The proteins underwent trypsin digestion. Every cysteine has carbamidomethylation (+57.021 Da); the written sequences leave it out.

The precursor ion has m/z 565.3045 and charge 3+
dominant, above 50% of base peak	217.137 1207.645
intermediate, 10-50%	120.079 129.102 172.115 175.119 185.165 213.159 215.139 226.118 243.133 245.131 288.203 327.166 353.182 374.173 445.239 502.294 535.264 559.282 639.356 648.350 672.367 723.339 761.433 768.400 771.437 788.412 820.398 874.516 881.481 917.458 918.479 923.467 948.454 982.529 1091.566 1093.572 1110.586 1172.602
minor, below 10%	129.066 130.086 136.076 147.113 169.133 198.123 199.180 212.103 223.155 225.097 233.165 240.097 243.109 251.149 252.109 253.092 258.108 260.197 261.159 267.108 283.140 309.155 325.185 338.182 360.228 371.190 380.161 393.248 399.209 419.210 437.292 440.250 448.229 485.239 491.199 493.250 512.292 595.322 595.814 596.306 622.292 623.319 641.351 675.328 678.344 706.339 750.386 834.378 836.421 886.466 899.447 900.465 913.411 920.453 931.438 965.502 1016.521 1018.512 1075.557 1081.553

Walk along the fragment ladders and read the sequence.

A precursor at m/z 565.3045 with charge 3+ means a neutral mass of 1692.892 Da.

y ladder as read from the C-terminus, with water plus a proton (19.018) as the base:
y1 147.113: +128.095 = K
y2 260.197: +113.084 = L/I
y4 502.294: +242.097 = a gap that fits N + Q (order open)
y5 639.356: +137.062 = H
y6 768.400: +129.044 = E
y7 881.481: +113.081 = L/I
y8 982.529: +101.048 = T
y9 1110.586: +128.057 = Q
y10 1207.645: +97.059 = P
Step from the final y ion to the whole peptide (MH+): 486.25 = an open gap

b series, reading in from the N-terminus, initial value a proton (1.007):
b2 245.131: +244.124 = a gap that fits F + P, or L/I + M (order open)
b3 374.173: +129.042 = E

From b 374.173, y 1207.645 and the neutral mass: 113.09 = L/I

Together the steps give [244.124]ELPQTLEH[242.097]LK, with each open stretch written as its mass. Read L as L or I.

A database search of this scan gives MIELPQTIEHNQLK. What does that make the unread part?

244.124: MI, 244.125 by calculation
242.097: NQ, 242.102 by calculation
Total: 1692.887 Da calculated, 1692.892 Da from the precursor.

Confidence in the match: secure
Labelled peaks: y1 (147.113), y2 (260.197), y4 (502.294), y5 (639.356), y6 (768.400), y7 (881.481), y8 (982.529), y9 (1110.586), y10 (1207.645), b2 (245.131), b3 (374.173), y1-H2O (129.102), y1-NH3 (130.086), y6-H2O (750.386), y8-NH3 (965.502), y10-H2O 2+ (595.322), y10-NH3 2+ (595.814), a2 (217.137), PQT-H2O internal (309.155), PQT internal (327.166), LPQT internal (440.250), HNQL internal (493.250)
Looks chimeric with: VIFVLGGPGSGK [z=2] - b2 (213.159), b3 (360.228), y5 (445.239), y7 (559.282), y8 (672.367), y9 (771.437)